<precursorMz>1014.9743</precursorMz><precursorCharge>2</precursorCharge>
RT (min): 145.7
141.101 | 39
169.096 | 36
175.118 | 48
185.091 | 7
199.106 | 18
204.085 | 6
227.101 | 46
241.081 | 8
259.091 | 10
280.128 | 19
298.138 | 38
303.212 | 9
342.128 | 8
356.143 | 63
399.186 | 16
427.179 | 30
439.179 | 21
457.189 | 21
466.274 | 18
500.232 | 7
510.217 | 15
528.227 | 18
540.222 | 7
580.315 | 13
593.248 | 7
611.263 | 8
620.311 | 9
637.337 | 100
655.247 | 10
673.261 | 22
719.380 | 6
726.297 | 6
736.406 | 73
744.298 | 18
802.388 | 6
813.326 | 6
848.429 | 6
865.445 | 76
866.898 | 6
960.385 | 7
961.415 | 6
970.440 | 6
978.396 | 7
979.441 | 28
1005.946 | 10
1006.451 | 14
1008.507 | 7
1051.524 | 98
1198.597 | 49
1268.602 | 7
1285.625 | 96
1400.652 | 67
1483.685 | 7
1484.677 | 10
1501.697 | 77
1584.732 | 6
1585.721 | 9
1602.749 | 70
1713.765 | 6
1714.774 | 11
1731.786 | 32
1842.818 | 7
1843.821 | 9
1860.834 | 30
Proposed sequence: APEETTDSFWEVGNYKR (probable)
Modifications: none
Chemical formula: C90H129N23O31
Calculated monoisotopic mass: 2027.9225 Da
Precursor mass error: +5.7 ppm
Matched intensity: 93%
Backbone bonds with an ion: 16 of 16
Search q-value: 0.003
Protein match: Protein kinase C and casein kinase substrate in neurons protein 1 (PACSIN1, G7MRS0)
Position in protein: 11-27
Taxon: Macaca mulatta
Measured neutral mass: 2027.934 Da
Peaks accounted for: 637.337 y5, 1051.524 y8, 1285.625 y10, 1501.697 y12, 865.445 y7, 736.406 y6, 1602.749 y13, 1400.652 y11, 356.143 int(PEE), 1198.597 y9, 175.118 y1, 227.101 int(PE), 141.101 a2, 298.138 b3, 169.096 b2, 1731.786 y14, 427.179 b4, 1860.834 y15, 979.441 y16(2+), 673.261 int(PEETTD), 457.189 int(PEET), 280.128 b3-H2O, 199.106 int(PE-CO), 466.274 y3, 744.298 b7, 528.227 b5, 399.186 a4, 510.217 b5-H2O, 1006.451 precursor-NH3(2+), 580.315 y4, 1714.774 y14-NH3, 1484.677 y12-NH3, 259.091 int(EE), 620.311 y5-NH3, 1585.721 y13-NH3, 303.212 y2, 1843.821 y15-H2O isotope, 241.081 int(EE-H2O), 611.263 b6-H2O, 960.385 b9-H2O, 1268.602 y10-NH3, 1483.685 y12-H2O, 978.396 b9, 500.232 a5, 1842.818 y15-H2O, 813.326 b8-H2O, 1713.765 y14-H2O, 719.380 y6-NH3, 1584.732 y13-H2O, 970.440 y16-H2O(2+)

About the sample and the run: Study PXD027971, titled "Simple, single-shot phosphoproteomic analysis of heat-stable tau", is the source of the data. Species listed for the study: Macaca mulatta and Rattus norvegicus. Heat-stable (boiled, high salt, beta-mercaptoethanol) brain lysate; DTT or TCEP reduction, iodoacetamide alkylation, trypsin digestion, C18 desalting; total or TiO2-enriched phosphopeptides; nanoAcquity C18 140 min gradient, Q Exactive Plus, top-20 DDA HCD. Sample details: material: dorsolateral prefrontal cortex; time: 19.5 years of age; age group: aged, low tau phosphorylation; extract: heat-stable fraction, total lysate (unenriched). The peptides come from proteins digested with trypsin.